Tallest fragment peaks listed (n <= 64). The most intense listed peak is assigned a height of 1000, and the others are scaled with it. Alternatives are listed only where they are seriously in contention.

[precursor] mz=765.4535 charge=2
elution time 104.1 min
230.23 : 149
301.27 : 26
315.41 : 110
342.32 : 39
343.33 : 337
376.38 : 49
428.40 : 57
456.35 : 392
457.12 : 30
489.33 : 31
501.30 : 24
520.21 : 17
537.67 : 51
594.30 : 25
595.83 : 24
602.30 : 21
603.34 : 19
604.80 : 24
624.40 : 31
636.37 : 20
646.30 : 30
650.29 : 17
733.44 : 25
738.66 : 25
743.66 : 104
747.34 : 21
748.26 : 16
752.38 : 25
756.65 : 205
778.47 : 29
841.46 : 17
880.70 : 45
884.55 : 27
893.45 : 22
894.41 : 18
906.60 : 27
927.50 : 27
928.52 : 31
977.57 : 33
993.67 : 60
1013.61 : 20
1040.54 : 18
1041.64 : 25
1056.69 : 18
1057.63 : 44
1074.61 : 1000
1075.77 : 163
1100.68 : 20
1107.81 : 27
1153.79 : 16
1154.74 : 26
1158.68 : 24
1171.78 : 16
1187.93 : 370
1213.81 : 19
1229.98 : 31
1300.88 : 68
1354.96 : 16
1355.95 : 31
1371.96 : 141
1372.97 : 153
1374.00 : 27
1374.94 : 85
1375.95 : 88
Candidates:
#1 (+229.16)-IIPAQQLNTFR	almost certain
Modified residues: a TMT 6/10/11-plex tag on the N-terminus; Molecular formula: C67[13C]4H117N18[15N]O18; Calculated monoisotopic mass: 1528.8929 Da; Precursor mass error: -0.3 ppm; Matched intensity: 64%; Cleavages seen: 9 of 10; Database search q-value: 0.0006; Measured neutral mass: 1528.892 Da; Stretches of unproven order: T9-F10
Peak labels:
230.23 : 149 "unknown"
301.27 : 26 "unknown"
315.41 : 110 "a1"
342.32 : 39 "unknown"
343.33 : 337 "b1"
376.38 : 49 "unknown"
428.40 : 57 "a2"
456.35 : 392 "b2"
457.12 : 30 "unknown"
489.33 : 31 "y8^2"
501.30 : 24 "unknown"
520.21 : 17 "unknown"
537.67 : 51 "unknown"
594.30 : 25 "y10^2"
595.83 : 24 "unknown"
602.30 : 21 "unknown"
603.34 : 19 "unknown"
604.80 : 24 "unknown"
624.40 : 31 "b4"
636.37 : 20 "unknown"
646.30 : 30 "unknown"
650.29 : 17 "unknown"
733.44 : 25 "unknown"
738.66 : 25 "unknown"
743.66 : 104 "unknown"
747.34 : 21 "unknown"
748.26 : 16 "unknown"
752.38 : 25 "unknown"
756.65 : 205 "precursor-H2O^2"
778.47 : 29 "y6"
841.46 : 17 "unknown"
880.70 : 45 "b6"
884.55 : 27 "unknown"
893.45 : 22 "unknown"
894.41 : 18 "unknown"
906.60 : 27 "y7"
927.50 : 27 "unknown"
928.52 : 31 "unknown"
977.57 : 33 "y8"
993.67 : 60 "b7"
1013.61 : 20 "unknown"
1040.54 : 18 "unknown"
1041.64 : 25 "unknown"
1056.69 : 18 "unknown"
1057.63 : 44 "y9-NH3"
1074.61 : 1000 "y9"
1075.77 : 163 "y9+i"
1100.68 : 20 "unknown"
1107.81 : 27 "b8"
1153.79 : 16 "unknown"
1154.74 : 26 "unknown"
1158.68 : 24 "unknown"
1171.78 : 16 "unknown"
1187.93 : 370 "y10"
1213.81 : 19 "unknown"
1229.98 : 31 "unknown"
1300.88 : 68 "unknown"
1354.96 : 16 "unknown"
1355.95 : 31 "b10"
1371.96 : 141 "unknown"
1372.97 : 153 "unknown"
1374.00 : 27 "unknown"
1374.94 : 85 "unknown"
1375.95 : 88 "unknown"

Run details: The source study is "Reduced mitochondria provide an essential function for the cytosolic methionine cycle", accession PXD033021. The sample material stems from Paratrimastix pyriformis. Recorded for this sample: material: cells; tmt channels: differential centrifugation subcellular fractions (LOPIT). Digestion: trypsin. Instrument and fragmentation method: Orbitrap Fusion, CID. The fragment scans are low resolution (about ±0.5 m/z).